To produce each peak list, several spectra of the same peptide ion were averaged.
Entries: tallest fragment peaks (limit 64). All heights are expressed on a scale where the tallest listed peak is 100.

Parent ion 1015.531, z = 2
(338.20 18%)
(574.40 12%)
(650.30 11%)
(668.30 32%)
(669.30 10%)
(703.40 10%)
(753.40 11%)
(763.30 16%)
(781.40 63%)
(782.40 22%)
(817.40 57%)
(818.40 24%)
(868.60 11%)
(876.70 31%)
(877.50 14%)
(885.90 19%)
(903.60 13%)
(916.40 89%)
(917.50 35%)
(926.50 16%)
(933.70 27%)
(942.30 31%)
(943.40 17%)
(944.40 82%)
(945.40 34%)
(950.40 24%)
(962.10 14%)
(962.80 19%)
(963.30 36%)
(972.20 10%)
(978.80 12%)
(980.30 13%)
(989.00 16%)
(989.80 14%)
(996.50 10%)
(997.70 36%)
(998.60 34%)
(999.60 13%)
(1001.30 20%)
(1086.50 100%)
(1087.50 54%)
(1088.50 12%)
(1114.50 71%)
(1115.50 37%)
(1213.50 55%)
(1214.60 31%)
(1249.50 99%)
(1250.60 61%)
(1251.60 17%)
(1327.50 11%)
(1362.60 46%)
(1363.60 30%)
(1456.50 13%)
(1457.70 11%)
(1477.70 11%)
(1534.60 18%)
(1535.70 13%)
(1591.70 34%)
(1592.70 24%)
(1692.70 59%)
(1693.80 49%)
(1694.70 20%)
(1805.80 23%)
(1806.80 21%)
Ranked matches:
  SHITGGDIYGIVNENSLIK	almost certain, 99%
Modified residues: none
Monoisotopic mass: 2029.0480 Da
Intensity explained: 79%
Order not shown by the fragments: N15-L17
Fragment ions: 338.20 is b3; 574.40 is y5; 650.30 is b7-H2O; 668.30 is b7; 669.30 is b7 iso1; 703.40 is y6; 753.40 is a8; 763.30 is b8-H2O; 781.40 is b8; 782.40 is b8 iso1; 817.40 is y7; 818.40 is y7 iso1; 885.90 is b17++; 903.60 is y17++; 916.40 is y8; 917.50 is y8 iso1; 942.30 is b18++; 944.40 is b9; 945.40 is b9 iso1; 972.20 is y18++; 1001.30 is b10; 1086.50 is y10; 1087.50 is y10 iso1; 1114.50 is b11; 1115.50 is b11 iso1; 1213.50 is b12; 1214.60 is b12 iso1; 1249.50 is y11; 1250.60 is y11 iso1; 1327.50 is b13; 1362.60 is y12; 1363.60 is y12 iso1; 1456.50 is b14; 1457.70 is b14 iso1; 1477.70 is y13; 1534.60 is y14; 1535.70 is y14 iso1; 1591.70 is y15; 1592.70 is y15 iso1; 1692.70 is y16; 1693.80 is y16 iso1; 1805.80 is y17; 1806.80 is y17 iso1

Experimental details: Organism of origin: Rattus norvegicus. Fragmentation used: CID. Fragment masses are of low resolution, good to about 0.5 m/z.